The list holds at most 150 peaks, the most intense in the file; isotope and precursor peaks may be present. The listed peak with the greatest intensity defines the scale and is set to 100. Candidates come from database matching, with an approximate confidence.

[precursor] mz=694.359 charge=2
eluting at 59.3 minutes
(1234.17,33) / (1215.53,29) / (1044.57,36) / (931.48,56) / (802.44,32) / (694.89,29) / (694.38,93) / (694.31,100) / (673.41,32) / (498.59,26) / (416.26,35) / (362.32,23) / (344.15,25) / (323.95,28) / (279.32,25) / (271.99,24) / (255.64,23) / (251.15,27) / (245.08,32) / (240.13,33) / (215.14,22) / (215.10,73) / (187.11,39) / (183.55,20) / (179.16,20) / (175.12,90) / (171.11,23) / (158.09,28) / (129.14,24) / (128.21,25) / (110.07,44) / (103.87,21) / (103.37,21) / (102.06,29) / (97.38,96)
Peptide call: VDELEEEKAGLR [99%]
Explained intensity: 40%
Backbone bonds with an ion: 7 of 11
Residues whose order the peaks leave open: V1-D2, E7-K8, A9-L11
What each peak is:
  175.12 y1
  416.26 y4
  673.41 y6
  802.44 y7
  931.48 y8
  1044.57 y9
  215.10 b2
  344.15 b3
  158.09 y1-NH3
  187.11 a2
  171.11 int GL
  245.08 int DE
  102.06 Imm-E

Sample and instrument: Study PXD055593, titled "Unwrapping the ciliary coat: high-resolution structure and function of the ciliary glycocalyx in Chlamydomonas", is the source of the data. Sampled organism(s): Chlamydomonas reinhardtii. Sample details: strain: M32; genotype: wild type; material: isolated cilia. Proteins were proteolysed with trypsin. Spectra from Q Exactive HF, fragmentation method HCD.